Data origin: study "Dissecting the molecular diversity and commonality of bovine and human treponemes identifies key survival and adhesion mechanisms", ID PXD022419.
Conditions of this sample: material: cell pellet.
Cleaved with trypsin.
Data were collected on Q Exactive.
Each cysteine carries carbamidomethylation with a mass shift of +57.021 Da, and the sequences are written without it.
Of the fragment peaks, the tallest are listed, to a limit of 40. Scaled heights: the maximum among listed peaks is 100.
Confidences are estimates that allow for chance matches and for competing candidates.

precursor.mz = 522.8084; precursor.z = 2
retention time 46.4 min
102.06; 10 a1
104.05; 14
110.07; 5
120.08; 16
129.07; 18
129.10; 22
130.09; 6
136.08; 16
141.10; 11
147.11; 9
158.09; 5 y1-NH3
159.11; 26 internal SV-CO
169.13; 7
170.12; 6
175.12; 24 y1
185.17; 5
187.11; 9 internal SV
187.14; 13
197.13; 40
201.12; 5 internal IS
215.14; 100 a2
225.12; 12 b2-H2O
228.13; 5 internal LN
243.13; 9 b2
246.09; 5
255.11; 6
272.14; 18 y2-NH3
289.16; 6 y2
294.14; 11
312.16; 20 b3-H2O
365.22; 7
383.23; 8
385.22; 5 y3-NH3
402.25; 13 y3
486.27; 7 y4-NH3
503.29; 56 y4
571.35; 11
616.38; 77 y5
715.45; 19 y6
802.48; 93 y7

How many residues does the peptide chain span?
It has 9 residues.

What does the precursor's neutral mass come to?
1043.602 Da; that is (m/z − 1.00728) times 2.

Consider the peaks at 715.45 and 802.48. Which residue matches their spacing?
Measured gap 87.03 versus residue mass 87.03: a match to serine (S).

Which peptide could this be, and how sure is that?
EISVITLNR, 0.99